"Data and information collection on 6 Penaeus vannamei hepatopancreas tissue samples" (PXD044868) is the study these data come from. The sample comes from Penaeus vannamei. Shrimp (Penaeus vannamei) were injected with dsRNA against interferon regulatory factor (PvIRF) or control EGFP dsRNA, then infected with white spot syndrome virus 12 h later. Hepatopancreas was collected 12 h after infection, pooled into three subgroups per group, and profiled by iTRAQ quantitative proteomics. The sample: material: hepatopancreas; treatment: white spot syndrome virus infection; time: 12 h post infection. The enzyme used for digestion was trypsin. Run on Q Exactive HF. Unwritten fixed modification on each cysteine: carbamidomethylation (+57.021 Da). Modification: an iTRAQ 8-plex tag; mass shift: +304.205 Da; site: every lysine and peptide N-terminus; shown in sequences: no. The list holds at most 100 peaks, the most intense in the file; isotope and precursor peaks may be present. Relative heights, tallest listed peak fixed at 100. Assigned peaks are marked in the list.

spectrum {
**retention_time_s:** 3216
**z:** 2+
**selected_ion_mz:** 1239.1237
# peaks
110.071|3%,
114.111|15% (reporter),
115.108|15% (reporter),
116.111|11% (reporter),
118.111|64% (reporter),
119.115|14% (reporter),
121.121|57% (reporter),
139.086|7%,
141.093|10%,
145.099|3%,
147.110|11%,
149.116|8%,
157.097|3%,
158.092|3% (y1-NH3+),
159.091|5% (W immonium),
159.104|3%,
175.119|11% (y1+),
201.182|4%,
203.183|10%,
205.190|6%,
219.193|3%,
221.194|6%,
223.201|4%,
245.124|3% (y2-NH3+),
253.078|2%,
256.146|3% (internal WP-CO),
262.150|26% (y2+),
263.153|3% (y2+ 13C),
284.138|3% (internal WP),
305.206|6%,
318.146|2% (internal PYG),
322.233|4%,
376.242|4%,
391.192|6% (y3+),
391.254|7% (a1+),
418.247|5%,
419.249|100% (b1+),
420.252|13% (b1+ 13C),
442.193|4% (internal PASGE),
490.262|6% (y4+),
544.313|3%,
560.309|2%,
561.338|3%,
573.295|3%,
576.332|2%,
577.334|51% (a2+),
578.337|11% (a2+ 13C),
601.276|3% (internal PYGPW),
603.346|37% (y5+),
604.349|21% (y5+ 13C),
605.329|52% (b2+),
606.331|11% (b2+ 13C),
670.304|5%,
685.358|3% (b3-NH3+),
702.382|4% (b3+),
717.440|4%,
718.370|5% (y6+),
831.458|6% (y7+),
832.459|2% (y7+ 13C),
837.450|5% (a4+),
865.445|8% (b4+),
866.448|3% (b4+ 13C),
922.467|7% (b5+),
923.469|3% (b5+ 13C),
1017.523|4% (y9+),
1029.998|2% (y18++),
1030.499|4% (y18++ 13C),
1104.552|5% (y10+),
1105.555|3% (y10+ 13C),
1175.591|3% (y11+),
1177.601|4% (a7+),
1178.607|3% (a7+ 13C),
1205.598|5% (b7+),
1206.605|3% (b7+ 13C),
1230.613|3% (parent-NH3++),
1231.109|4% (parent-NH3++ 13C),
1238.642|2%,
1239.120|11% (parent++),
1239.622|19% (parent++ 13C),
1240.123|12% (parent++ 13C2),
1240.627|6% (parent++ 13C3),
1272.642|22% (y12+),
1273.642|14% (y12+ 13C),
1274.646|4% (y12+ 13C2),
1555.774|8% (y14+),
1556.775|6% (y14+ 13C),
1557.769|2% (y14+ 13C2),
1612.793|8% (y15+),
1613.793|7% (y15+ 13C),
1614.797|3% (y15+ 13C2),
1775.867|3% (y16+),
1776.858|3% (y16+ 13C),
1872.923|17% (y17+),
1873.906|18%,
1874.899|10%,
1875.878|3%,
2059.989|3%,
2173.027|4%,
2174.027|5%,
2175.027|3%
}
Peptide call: NWPYGPWPASGEIDIVESR, probability 99%
Chemical formula: C107[13C]7H165N28[15N]O33
Calculated monoisotopic mass: 2476.2330 Da
Precursor error: -0.1 ppm
Bonds covered: 16 of 18
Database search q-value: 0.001
Observed mass: 2476.233 Da
Residues the ladder does not order: P6-W7, G11-E12